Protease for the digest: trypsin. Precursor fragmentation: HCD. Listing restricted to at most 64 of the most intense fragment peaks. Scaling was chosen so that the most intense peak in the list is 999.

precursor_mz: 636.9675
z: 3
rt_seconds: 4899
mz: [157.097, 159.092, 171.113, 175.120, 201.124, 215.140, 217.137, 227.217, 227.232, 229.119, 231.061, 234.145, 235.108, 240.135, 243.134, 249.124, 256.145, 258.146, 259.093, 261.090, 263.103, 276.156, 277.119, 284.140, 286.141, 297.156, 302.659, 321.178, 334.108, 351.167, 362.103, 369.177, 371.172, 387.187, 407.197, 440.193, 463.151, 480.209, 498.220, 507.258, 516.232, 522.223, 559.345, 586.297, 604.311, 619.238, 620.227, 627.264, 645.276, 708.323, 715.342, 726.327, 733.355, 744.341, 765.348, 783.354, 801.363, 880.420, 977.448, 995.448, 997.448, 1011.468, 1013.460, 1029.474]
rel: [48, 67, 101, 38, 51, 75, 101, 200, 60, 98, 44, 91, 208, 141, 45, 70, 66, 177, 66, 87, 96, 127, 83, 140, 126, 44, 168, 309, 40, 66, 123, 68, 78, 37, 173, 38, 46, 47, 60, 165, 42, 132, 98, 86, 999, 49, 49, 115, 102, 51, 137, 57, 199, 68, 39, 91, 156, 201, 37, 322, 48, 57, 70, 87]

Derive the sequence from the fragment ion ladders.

The precursor m/z of 636.9675 at charge 3+ translates to a neutral mass of 1907.881 Da.

y ladder (C-terminus first), start = water + proton (19.018):
y2 234.145: +215.127 = a gap that may be K + S (this step gives no order)
y3 321.178: +87.033 = S
y4 507.258: +186.080 = W
y5 604.311: +97.053 = P
y6 733.355: +129.044 = E
y7 880.420: +147.065 = F
y8 995.448: +115.028 = D
Intact peptide (MH+) less the final y ion: 913.44 = a gap, not read here

From the N-terminus, the b series, with one proton (1.007) as its origin:
b2 258.146: +257.139 = a gap that may be E + K, or R + T (this step gives no order)
b3 387.187: +129.041 = E
b4 516.232: +129.045 = E
b5 645.276: +129.044 = E
b6 744.341: +99.065 = V
b7 801.363: +57.022 = G
b9 1029.474: +228.111 = a gap that may be D + L/I, or E + V, or M + P (this step gives no order)

Joining the ladders at b 801.363 and y 995.448: 113.08 = L/I

So far the sequence reads {257.139}EEEVGLDFEPWS{215.127}, with masses in place of the unread parts. L is written for L/I.

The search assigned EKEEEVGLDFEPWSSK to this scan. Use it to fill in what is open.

- EK: calculated 257.138, observed 257.139
- SK: calculated 215.127, observed 215.127
Calculated mass 1907.879 Da; observed 1907.881 Da.

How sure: 99%
Peak identities:
- y5, 604.311
- y8, 995.448
- y3, 321.178
- internal DF-CO, 235.108
- y7, 880.420
- y6, 733.355
- b2, 258.146
- y5++, 302.659
- y4, 507.258
- b7, 801.363
- b2-H2O, 240.135
- internal PW, 284.140
- y6-H2O, 715.342
- internal EVG, 286.141
- b5-H2O, 627.264
- b5, 645.276
- internal GL, 171.113
- internal EV, 229.119
- internal DF, 263.103
- y2, 234.145
- b7-H2O, 783.354
- b9, 1029.474
- y5-H2O, 586.297
- internal FE, 277.119
- internal PWS, 371.172
- internal FE-CO, 249.124
- b3-H2O, 369.177
- b6, 744.341
- Imm-W, 159.092
- internal PW-CO, 256.145
- internal EE, 259.093
- b9-H2O, 1011.468
- b6-H2O, 726.327
- internal EV-CO, 201.124
- internal VG, 157.097
- b4, 516.232
- b3, 387.187
- y8-H2O, 977.448